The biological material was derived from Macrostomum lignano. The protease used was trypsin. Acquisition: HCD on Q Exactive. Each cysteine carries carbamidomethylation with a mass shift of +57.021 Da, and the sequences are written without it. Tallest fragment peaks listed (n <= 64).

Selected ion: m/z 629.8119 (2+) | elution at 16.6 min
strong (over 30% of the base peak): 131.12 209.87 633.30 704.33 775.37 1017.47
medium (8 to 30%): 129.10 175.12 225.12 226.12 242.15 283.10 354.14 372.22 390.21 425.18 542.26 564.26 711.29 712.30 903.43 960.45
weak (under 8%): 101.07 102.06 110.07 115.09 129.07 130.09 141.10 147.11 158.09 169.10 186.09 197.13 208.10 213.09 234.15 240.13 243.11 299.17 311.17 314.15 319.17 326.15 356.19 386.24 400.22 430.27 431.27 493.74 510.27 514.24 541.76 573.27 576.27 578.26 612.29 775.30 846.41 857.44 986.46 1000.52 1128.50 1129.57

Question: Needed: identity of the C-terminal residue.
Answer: R, arginine.

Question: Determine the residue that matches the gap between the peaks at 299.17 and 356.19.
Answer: The residue matching the gap of 57.02 is glycine (G), residue mass 57.02.

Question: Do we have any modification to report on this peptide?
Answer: No.

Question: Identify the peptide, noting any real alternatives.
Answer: LQGGGAAAGGEAGSR (near certain)

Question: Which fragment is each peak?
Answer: 101.07 imm Q, 102.06 imm E, 129.07 int GA, 158.09 y_1-NH3, 175.12 y_1, 186.09 int QG, 225.12 b_2-NH3, 242.15 b_2, 243.11 int QGG, 299.17 b_3, 319.17 y_3, 356.19 b_4, 390.21 y_4, 564.26 y_14-H2O++, 573.27 y_14++, 576.27 y_6, 633.30 y_7, 704.33 y_8, 775.37 y_9, 846.41 y_10, 903.43 y_11, 960.45 y_12, 1017.47 y_13, 1128.50 y_14-NH3

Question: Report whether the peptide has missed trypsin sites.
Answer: No missed cleavages.

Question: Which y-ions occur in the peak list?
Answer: y1, y3, y4, y6, y7, y8, y9, y10, y11, y12, y13 and y14.

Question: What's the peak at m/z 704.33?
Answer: m/z 704.33 corresponds to y_8, i.e. the last 8 residues (AGGEAGSR), charge 1+.

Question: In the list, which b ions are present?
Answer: b2, b3 and b4.